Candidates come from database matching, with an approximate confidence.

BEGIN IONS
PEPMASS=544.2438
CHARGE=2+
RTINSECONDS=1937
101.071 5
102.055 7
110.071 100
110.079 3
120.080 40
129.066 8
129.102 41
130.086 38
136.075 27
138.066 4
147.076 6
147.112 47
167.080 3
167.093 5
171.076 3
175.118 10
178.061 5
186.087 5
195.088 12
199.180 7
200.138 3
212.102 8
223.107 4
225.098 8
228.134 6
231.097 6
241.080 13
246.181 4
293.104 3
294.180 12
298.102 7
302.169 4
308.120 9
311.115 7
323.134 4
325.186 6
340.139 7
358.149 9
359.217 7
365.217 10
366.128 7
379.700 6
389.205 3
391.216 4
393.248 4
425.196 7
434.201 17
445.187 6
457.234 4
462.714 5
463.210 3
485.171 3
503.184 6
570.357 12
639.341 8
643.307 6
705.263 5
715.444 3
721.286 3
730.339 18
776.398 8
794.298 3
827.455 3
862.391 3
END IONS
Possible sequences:
  YGHSYDAFK: 0.99
Formula: C51H66N12O15; Error: -3.7 ppm; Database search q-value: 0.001; Protein: Translation initiation factor eIF2 subunit alpha (DASC09_025790, A0AAV5QKV1)
Assigned peaks: y1 = 147.112, y2 = 294.180, y3 = 365.217, y5 = 643.307, y6 = 730.339, y7++ = 434.201, y8++ = 462.714, b3 = 358.149, b4 = 445.187, y1-H2O = 129.102, y1-NH3 = 130.086, y7-H2O++ = 425.196, b3-H2O = 340.139, b6-H2O = 705.263, int. GH-CO = 167.093, int. GH = 195.088, int. HS = 225.098, int. SYD = 366.128, int. HSYD = 503.184, H immonium = 110.071, F immonium = 120.080, Y immonium = 136.075

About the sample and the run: Sample species: Saccharomycopsis capsularis. Sample conditions: strain: NRRL Y-17639; genotype: tRNA-Leu(CAG) deletion; material: cells; treatment: sporulation condition; medium: YM agar; time: 24 days at 25 °C. For digestion, trypsin was used. Instrument = Q Exactive; fragmentation = HCD.